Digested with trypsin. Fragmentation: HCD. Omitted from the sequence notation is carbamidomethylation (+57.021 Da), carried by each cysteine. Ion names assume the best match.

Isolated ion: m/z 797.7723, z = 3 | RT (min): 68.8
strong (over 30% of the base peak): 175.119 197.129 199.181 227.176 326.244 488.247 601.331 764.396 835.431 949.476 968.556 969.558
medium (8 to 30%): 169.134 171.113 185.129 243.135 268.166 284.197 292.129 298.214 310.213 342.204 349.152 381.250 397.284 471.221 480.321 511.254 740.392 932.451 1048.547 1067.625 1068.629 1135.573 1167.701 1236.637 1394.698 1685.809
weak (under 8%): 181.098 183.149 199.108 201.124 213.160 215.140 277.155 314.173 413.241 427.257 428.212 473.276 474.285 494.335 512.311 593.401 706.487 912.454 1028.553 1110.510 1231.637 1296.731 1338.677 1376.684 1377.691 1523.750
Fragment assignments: int(PV-CO) 169.134, int(VA) 171.113, y1 175.119, int(PT-H2O) 181.098, int(PV) 197.129, int(PT) 199.108, a2 199.181, int(LV) 213.160, b2 227.176, int(VAP) 268.166, int(IY) 277.155, int(LVA) 284.197, int(YQ) 292.129, int(PVI) 310.213, b3 326.244, int(YQG) 349.152, int(LVAP) 381.250, b4 397.284, y4-NH3 471.221, int(PVIY) 473.276, y4 488.247, b5 494.335, b6 593.401, y5 601.331, b7 706.487, y6 764.396, y7 835.431, y8-NH3 932.451, y8 949.476, y9 1048.547, y10 1135.573, y13-H2O 1376.684, y13-H2O iso1 1377.691, y13 1394.698, y15 1685.809
Peptide: ILVAPVIYQGTTSVNAYLPTDR (prob. 99%)
Mods: none
Precursor mass error: +4.4 ppm
Bond coverage: 15 of 21
Probably mixed in: LALEVVPGAIINEVR, charge 2, m/z 796.97; its peaks: b2 185.129, b3 298.214, b4 427.257, y9 968.556, y10 1067.625